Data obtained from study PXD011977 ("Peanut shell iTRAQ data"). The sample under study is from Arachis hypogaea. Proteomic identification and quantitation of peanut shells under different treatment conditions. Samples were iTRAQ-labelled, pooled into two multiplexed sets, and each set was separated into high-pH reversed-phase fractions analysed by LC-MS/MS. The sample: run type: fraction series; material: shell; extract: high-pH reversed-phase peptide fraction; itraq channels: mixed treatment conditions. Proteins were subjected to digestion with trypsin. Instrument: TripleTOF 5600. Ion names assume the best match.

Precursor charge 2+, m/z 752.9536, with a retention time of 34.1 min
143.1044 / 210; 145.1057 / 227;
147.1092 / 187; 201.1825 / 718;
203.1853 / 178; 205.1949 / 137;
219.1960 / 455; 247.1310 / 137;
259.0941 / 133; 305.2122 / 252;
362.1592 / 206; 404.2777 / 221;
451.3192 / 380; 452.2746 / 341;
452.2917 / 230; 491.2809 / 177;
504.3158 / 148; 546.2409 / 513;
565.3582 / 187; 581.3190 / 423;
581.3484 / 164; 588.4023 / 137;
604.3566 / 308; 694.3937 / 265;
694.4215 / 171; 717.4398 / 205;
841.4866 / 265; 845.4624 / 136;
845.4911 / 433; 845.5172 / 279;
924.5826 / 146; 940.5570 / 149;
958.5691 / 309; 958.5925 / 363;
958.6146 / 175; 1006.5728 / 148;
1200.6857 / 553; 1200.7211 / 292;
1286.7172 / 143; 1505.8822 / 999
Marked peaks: 451.32 y1 +K(itraq8); 565.36 y2 +N; 924.58 y5 +LFV; 452.27 b1 +(itraq8)-F; 581.32 b2 +E; 694.42 b3 +L; 841.49 b4 +F; 940.56 b5 +V; 305.21 cleaved tag
Match: (itraq8)-FELFVNK(itraq8)
Chance of being right: 99%
Modifications: an iTRAQ 8-plex tag on the N-terminus and an iTRAQ 8-plex tag on K7 | Formula: C58[13C]14H113N15[15N]2O17 | Mass error: +1.0 ppm | Matched intensity: 21% | Cleavages seen: 6 of 6 | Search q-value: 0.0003 | Precursor neutral mass: 1503.893 Da